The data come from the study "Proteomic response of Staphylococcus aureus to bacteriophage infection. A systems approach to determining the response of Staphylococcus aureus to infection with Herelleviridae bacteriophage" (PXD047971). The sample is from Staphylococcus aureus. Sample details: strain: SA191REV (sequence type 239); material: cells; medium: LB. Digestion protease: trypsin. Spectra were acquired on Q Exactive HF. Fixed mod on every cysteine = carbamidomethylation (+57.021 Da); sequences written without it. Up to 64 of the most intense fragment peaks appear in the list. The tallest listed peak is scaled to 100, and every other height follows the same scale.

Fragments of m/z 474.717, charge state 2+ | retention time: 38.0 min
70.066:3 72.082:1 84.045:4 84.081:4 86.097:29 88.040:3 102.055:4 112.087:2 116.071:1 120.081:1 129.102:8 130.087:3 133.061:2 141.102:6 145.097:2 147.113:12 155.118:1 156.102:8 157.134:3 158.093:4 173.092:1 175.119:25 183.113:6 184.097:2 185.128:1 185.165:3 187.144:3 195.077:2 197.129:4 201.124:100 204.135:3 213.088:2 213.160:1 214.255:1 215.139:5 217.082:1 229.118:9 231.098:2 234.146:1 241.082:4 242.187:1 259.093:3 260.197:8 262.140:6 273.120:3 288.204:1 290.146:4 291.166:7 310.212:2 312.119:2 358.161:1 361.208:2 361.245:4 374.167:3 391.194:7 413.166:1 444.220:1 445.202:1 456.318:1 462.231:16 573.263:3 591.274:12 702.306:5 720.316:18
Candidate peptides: {"DIEEATDR": "99%"}
Monoisotopic mass: 947.4196 Da
Explained intensity: 68%
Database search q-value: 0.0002
Residues whose order the peaks leave open: D1-I2
Labelled peaks: 175.119: y1 +R | 290.146: y2 +D | 391.194: y3 +T | 462.231: y4 +A | 591.274: y5 +E | 720.316: y6 +E | 229.118: b2 +DI | 358.161: b3 +E | 158.093: y1-NH3 | 273.120: y2-NH3 | 374.167: y3-NH3 | 444.220: y4-H2O | 445.202: y4-NH3 | 573.263: y5-H2O | 702.306: y6-H2O | 88.040: a1 | 201.124: a2 | 145.097: internal AT-CO | 173.092: internal AT | 217.082: internal TD | 231.098: internal EE-CO | 241.082: internal EE-H2O | 259.093: internal EE | 84.045: imm. E-H2O | 86.097: imm. L/I | 102.055: imm. E | 112.087: imm. R-NH3